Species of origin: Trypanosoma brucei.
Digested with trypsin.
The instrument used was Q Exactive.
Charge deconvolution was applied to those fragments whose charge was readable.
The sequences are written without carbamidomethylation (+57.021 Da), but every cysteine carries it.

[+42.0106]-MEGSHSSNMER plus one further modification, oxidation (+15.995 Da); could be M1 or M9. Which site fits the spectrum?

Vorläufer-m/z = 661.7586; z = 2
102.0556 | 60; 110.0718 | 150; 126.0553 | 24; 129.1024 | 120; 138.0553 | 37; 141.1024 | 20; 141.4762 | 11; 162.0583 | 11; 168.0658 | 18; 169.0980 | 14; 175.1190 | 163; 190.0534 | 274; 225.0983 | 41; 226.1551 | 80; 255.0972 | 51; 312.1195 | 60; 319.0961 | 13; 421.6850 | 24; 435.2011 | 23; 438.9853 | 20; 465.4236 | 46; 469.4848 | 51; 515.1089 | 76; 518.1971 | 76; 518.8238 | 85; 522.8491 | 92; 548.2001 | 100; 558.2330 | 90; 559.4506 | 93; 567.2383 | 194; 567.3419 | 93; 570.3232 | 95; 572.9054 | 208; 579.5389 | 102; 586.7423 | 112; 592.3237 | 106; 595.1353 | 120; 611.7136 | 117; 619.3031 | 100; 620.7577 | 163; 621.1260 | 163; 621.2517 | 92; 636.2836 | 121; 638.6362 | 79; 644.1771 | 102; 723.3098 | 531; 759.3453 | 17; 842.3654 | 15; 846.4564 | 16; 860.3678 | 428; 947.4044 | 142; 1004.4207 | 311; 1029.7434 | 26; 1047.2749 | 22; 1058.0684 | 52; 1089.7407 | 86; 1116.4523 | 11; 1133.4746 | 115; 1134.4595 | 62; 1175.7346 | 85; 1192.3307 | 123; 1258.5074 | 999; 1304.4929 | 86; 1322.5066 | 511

The site of modification is M1; the peptide is [+42.0106]-M[+15.9949]EGSHSSNMER. There is a fit between y6 at 723.3098, y7 at 860.3678 and y9 at 1004.4207 and M1, and none between y6 at 723.3098, y7 at 860.3678 and y9 at 1004.4207 and M9.

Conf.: secure, 99%
Labelled peaks: E immonium = 102.0556; H immonium = 110.0718; a1 = 162.0583; y1 = 175.1190; b1 = 190.0534; b2-CH4SO = 255.0972; b3-CH4SO = 312.1195; b2 = 319.0961; y7-H2O²⁺ = 421.6850; y3 = 435.2011; y10-H2O²⁺ = 558.2330; y10²⁺ = 567.2383; y5 = 636.2836; y6 = 723.3098; y7-H2O = 842.3654; y7 = 860.3678; y8 = 947.4044; y9 = 1004.4207; y10 = 1133.4746; parent = 1322.5066